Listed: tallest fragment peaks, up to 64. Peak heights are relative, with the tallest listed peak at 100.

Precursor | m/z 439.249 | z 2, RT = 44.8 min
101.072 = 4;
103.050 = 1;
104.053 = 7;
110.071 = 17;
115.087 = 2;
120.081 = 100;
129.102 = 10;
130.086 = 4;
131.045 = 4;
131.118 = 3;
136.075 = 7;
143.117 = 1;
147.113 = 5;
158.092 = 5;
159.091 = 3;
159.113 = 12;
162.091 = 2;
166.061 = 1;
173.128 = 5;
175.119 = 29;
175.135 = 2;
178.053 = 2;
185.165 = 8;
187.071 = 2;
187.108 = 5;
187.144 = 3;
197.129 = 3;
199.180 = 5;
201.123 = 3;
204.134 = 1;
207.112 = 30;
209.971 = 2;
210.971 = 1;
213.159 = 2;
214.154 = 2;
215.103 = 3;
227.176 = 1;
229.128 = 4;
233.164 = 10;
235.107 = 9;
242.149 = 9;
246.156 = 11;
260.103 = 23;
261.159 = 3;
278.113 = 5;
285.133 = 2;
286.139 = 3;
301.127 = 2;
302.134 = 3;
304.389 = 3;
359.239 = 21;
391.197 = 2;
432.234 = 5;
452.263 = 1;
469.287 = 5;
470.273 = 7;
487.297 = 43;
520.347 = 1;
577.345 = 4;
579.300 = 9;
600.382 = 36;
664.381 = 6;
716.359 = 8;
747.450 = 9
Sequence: (carb)-SFLQIAR [0.85]
Molecular formula: C39H64N12O11 | Share of listed intensity explained: 62% | Bonds covered: 6 of 6 | Observed mass: 876.483 Da
Fragment matches:
101.072 = 4 "immonium Q";
103.050 = 1 "a1";
104.053 = 7 "unassigned";
110.071 = 17 "unassigned";
115.087 = 2 "unassigned";
120.081 = 100 "immonium F";
129.102 = 10 "unassigned";
130.086 = 4 "unassigned";
131.045 = 4 "b1";
131.118 = 3 "unassigned";
136.075 = 7 "unassigned";
143.117 = 1 "unassigned";
147.113 = 5 "unassigned";
158.092 = 5 "y1-NH3";
159.091 = 3 "unassigned";
159.113 = 12 "unassigned";
162.091 = 2 "unassigned";
166.061 = 1 "unassigned";
173.128 = 5 "unassigned";
175.119 = 29 "y1";
175.135 = 2 "unassigned";
178.053 = 2 "unassigned";
185.165 = 8 "unassigned";
187.071 = 2 "unassigned";
187.108 = 5 "unassigned";
187.144 = 3 "unassigned";
197.129 = 3 "unassigned";
199.180 = 5 "unassigned";
201.123 = 3 "unassigned";
204.134 = 1 "unassigned";
207.112 = 30 "unassigned";
209.971 = 2 "unassigned";
210.971 = 1 "unassigned";
213.159 = 2 "unassigned";
214.154 = 2 "internal LQ-CO";
215.103 = 3 "unassigned";
227.176 = 1 "unassigned";
229.128 = 4 "y2-NH3";
233.164 = 10 "internal FL-CO";
235.107 = 9 "unassigned";
242.149 = 9 "internal LQ";
246.156 = 11 "y2";
260.103 = 23 "b2-H2O";
261.159 = 3 "internal FL";
278.113 = 5 "b2";
285.133 = 2 "unassigned";
286.139 = 3 "unassigned";
301.127 = 2 "unassigned";
302.134 = 3 "unassigned";
304.389 = 3 "unassigned";
359.239 = 21 "y3";
391.197 = 2 "b3";
432.234 = 5 "unassigned";
452.263 = 1 "unassigned";
469.287 = 5 "y4-H2O";
470.273 = 7 "y4-NH3";
487.297 = 43 "y4";
520.347 = 1 "unassigned";
577.345 = 4 "unassigned";
579.300 = 9 "unassigned";
600.382 = 36 "y5";
664.381 = 6 "unassigned";
716.359 = 8 "unassigned";
747.450 = 9 "y6"

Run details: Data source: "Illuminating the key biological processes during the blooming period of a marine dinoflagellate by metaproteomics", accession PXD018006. The specimen is from Prorocentrum donghaiense. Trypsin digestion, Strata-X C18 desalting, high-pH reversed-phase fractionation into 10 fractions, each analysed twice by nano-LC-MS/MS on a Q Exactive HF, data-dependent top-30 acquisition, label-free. Conditions of this sample: material: cells (field phytoplankton); setting: coastal sea, dinoflagellate bloom area; extract: tryptic peptides, high-pH reversed-phase fraction. Digestion protease: trypsin. The mass spectrometer used was Q Exactive HF, with HCD as the fragmentation method.